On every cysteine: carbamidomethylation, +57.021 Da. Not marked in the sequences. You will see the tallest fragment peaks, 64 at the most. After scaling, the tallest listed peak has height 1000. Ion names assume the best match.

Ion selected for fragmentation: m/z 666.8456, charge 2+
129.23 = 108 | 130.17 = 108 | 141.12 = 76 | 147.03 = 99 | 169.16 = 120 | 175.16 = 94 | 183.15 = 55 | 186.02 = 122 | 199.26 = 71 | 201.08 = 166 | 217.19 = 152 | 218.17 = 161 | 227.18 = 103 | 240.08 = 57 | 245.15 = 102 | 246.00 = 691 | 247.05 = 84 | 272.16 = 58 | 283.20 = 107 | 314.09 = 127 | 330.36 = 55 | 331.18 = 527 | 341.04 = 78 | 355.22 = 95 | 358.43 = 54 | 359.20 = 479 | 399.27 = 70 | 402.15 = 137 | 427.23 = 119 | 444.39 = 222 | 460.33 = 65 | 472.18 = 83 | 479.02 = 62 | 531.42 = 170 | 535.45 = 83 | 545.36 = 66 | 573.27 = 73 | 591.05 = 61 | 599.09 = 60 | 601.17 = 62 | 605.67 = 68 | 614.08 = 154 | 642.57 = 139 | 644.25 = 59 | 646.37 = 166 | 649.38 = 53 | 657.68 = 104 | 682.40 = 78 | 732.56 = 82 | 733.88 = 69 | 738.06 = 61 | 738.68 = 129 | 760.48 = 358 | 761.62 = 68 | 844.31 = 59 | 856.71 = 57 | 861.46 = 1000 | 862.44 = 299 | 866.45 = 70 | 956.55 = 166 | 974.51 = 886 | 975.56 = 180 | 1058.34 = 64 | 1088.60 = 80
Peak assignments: 147.03 -> y1 +K, 331.18 -> y3 +LA, 402.15 -> y4 +A, 531.42 -> y5 +E, 646.37 -> y6 +D, 760.48 -> y7 +N, 861.46 -> y8 +T, 974.51 -> y9 +L, 246.00 -> b3 +GGM, 359.20 -> b4 +I, 472.18 -> b5 +L, 573.27 -> b6 +T, 129.23 -> y1-H2O, 130.17 -> y1-NH3, 201.08 -> y2-NH3, 844.31 -> y8-NH3, 956.55 -> y9-H2O, 535.45 -> y10-H2O(2+), 341.04 -> b4-H2O, 444.39 -> a5, 545.36 -> a6, 218.17 -> y2 or a3, 657.68 -> precursor-H2O(2+), 761.62 -> y7 iso1, 862.44 -> y8 iso1, 975.56 -> y9 iso1
Shortlist:
1. GGMILTNDEALAK | secure, 99%
Chemical formula: C56H97N15O20S
Calculated monoisotopic mass: 1331.6755 Da
Precursor error: +0.9 ppm
Share of listed intensity explained: 67%
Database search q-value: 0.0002
Precursor neutral mass: 1331.677 Da
Stretches of unproven order: G1-M3, L11-A12

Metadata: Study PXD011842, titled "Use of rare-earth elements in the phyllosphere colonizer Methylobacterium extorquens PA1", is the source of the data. The material is from Methylorubrum extorquens PA1. Experimental condition: strain: PA1; material: bacterial cells. The digesting enzyme was trypsin. Instrument: Orbitrap Fusion; fragmentation: HCD. MS2 resolution: low (0.5 m/z tolerance).